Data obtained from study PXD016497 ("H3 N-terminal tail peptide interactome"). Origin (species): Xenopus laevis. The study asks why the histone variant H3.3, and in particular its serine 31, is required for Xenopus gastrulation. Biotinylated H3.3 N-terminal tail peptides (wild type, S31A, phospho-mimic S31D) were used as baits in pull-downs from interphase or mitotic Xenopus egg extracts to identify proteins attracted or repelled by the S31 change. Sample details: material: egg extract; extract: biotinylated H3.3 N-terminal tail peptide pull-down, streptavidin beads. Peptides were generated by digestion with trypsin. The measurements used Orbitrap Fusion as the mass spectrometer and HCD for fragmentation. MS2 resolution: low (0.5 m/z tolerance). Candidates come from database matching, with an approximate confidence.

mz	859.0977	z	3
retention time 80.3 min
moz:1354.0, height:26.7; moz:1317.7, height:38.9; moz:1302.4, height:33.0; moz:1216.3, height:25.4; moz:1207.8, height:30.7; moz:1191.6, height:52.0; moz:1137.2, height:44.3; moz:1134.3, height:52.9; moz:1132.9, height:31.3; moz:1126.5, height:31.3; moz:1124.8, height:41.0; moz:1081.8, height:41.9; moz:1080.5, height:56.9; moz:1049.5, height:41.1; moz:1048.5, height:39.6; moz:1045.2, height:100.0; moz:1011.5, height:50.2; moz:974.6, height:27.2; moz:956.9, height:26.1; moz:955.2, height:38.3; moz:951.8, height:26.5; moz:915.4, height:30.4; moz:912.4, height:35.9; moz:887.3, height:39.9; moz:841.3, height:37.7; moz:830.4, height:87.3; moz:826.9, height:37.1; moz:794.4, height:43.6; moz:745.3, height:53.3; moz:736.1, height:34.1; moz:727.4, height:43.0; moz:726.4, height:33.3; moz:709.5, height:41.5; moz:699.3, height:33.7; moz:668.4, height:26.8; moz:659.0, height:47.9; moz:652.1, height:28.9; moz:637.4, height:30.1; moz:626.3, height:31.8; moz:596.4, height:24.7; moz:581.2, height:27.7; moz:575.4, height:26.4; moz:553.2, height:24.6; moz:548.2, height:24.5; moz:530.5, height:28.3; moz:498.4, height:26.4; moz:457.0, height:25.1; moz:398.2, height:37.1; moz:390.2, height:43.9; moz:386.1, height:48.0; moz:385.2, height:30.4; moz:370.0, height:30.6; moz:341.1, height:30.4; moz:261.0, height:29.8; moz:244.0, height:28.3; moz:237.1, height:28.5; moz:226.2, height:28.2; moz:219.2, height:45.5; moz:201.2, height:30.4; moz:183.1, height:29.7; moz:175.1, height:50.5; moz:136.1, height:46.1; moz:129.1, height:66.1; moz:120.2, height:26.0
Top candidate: GSGTIAGESSLAYKEIVTISM[Oxidation]VSCR [90%]
Modifications: oxidation on M21; Calculated monoisotopic mass: 2574.2669 Da; Precursor mass error: +1.7 ppm; Matched intensity: 25%; Source protein: acetyl-CoA carboxylase (LOC108715603, A0A1L8HZX3); Precursor neutral mass: 2574.271 Da; Residues whose order the peaks leave open: G1-S2, G3-T4, G7-E8, S9-E15, T18-V22, S23-C24
Assigned peaks: 136.1 Y immonium, 175.1 y1, 183.1 y3²⁺, 261.0 y2-NH3, 457.0 y8²⁺, 726.4 b15²⁺, 912.4 y8, 951.8 y17²⁺, 1011.5 y9, 1045.2 y19²⁺, 1080.5 y20²⁺, 1124.8 y10, 1137.2 y21²⁺, 1216.3 y23²⁺